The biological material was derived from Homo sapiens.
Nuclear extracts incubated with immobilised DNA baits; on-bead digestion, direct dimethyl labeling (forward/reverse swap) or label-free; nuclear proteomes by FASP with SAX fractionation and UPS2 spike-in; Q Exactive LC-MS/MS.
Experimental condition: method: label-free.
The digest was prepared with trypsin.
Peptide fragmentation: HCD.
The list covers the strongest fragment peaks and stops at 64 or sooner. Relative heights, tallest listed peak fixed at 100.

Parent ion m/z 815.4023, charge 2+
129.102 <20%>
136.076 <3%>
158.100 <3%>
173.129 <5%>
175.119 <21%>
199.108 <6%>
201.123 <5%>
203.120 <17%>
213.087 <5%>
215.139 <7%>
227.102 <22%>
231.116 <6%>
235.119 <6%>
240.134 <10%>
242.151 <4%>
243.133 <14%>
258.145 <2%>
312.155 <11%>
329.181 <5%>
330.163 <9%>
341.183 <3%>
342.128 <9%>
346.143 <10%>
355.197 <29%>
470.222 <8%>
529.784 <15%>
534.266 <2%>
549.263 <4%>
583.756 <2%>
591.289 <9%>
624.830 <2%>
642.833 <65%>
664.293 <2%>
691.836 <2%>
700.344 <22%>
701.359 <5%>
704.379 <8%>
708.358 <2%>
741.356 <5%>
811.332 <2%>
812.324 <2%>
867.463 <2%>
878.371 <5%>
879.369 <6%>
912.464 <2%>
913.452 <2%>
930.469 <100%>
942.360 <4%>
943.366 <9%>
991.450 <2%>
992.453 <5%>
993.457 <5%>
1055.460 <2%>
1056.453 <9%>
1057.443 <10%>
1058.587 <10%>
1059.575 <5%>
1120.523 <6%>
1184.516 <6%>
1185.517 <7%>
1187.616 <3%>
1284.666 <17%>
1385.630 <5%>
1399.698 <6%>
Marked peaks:
y1 175.119
y4 534.266
y5 591.289
y6 704.379
y8 930.469
y9 1058.587
y9^2+ 529.784
y10 1187.616
y11 1284.666
y11^2+ 642.833
y12 1399.698
b2 231.116
b3 346.143
b6 700.344
y8-H2O 912.464
y8-NH3 913.452
y12-NH3^2+ 691.836
y13-NH3^2+ 741.356
a2 203.120
internal PE-CO 199.108
internal DP 213.087
internal Q[+0.9840]L-CO 215.139
internal PE 227.102
internal EK-H2O 240.134
internal Q[+0.9840]L 243.133
internal EK 258.145
internal VDP 312.155
internal DPE 342.128
internal PEK 355.197
internal DPEK 470.222
Putative IDs:
1) MVDPEKPQ[+0.9840]LGMIDR | 99%
PTMs: deamidation on Q8; Formula: C69H116N18O23S2; Precursor error: -0.1 ppm; Species: Homo sapiens; Measured neutral mass: 1628.790 Da